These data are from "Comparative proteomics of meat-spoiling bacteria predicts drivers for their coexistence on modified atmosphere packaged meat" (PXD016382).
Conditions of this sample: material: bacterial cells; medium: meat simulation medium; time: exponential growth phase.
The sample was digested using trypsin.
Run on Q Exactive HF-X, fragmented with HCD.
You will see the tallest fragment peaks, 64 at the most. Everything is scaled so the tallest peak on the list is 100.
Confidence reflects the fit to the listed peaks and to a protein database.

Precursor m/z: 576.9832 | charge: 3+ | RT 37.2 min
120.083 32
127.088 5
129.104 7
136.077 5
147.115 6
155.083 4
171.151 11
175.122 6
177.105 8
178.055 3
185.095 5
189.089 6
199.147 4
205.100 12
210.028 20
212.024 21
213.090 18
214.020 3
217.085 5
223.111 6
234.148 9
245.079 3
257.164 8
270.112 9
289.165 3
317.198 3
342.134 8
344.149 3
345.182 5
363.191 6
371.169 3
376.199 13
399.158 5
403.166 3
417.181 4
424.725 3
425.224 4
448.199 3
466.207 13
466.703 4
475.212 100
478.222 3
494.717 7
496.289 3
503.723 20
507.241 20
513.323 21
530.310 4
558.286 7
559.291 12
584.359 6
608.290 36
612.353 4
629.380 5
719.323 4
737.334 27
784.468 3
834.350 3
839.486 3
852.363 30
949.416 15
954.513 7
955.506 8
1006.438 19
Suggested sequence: SEDDKKELSLAPVAAR (prob. 0.90)
Calculated mass: 1727.9054 Da
Explained intensity: 9%
Bonds covered: 5 of 15
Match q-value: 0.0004
Order not fixed by the main ion series: S1-E2, D3-L10, P12-V13
Matched peaks: 175.12 (y1); 189.09 (a2); 217.09 (b2); 257.16 (y5²⁺); 317.20 (y3); 496.29 (y5-NH3); 513.32 (y5); 584.36 (y6)